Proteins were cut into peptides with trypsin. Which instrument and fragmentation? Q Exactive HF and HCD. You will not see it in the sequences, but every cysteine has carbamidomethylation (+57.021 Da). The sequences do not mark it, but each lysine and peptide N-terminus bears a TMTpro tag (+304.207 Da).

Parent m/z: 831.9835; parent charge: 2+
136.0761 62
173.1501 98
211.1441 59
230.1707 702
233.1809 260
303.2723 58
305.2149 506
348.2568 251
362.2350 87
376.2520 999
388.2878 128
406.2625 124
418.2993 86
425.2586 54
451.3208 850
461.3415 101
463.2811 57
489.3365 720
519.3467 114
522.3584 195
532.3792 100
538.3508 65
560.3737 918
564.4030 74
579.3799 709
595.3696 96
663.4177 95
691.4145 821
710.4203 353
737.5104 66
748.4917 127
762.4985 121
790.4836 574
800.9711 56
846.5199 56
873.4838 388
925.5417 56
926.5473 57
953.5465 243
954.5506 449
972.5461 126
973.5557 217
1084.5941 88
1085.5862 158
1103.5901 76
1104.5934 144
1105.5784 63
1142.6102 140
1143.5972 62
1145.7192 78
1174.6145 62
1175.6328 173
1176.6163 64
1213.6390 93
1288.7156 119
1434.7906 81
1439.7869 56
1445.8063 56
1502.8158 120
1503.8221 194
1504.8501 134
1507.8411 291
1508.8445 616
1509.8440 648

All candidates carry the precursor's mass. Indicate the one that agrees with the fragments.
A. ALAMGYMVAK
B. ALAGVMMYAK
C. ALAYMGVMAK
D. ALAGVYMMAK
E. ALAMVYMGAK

Candidate E. Tally of matched b and y ions: 9 for A, 7 for B, 7 for C, 7 for D and 14 for E.

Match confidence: 0.99
Fragment matches:
451.32 y1
522.36 y2
579.38 y3
710.42 y4
873.48 y5
972.55 y6
1103.59 y7
376.25 b1
489.34 b2
560.37 b3
691.41 b4
790.48 b5
953.55 b6
1084.59 b7
348.26 a1
461.34 a2
532.38 a3
663.42 a4
136.08 Y immonium
305.21 whole tag